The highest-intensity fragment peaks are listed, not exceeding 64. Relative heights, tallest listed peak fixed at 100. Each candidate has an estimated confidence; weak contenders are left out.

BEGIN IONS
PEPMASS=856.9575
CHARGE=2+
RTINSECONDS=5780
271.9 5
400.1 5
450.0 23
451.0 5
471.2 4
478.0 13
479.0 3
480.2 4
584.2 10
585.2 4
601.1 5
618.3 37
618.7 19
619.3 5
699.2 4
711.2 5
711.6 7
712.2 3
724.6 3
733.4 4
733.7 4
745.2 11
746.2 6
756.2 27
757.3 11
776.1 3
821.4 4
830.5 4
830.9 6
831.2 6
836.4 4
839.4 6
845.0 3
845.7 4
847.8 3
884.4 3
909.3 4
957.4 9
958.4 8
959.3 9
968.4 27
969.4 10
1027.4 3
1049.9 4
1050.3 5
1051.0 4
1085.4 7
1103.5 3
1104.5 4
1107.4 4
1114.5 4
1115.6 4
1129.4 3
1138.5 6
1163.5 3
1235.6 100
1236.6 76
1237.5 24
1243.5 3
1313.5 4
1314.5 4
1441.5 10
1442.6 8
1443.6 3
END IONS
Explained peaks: 271.9 (y2), 400.1 (y3), 471.2 (y4), 584.2 (y5), 699.2 (y6), 756.2 (y7), 968.4 (y9), 1138.5 (y11), 1235.6 (y12), 618.3 (y12 2+), 711.2 (y13 2+), 478.0 (b4), 745.2 (b7), 957.4 (b9), 1129.4 (b11), 1313.5 (b13), 1441.5 (b14), 450.0 (a4), 847.8 (prec-H2O 2+), 479.0 (b4 13C), 585.2 (y5 13C), 746.2 (b7 13C), 757.3 (y7 13C), 969.4 (y9 13C), 1236.6 (y12 13C), 1314.5 (b13 13C), 1442.6 (b14 13C)
Rank 1: YAGWPGILVGDIAQPR
Posterior probability: 0.80
Next best: YAGWPGLLVGDIAQPR (0.15)
Neutral mass: 1711.900 Da

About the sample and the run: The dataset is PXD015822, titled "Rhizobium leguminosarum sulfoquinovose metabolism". The specimen is from Rhizobium cf. leguminosarum. Experimental condition: material: whole cell lysate; treatment: sulfoquinovose. Digestion enzyme: trypsin. Tandem mass spectra were obtained on LTQ Orbitrap Elite by means of CID fragmentation. Fragment tolerance: 0.5 m/z.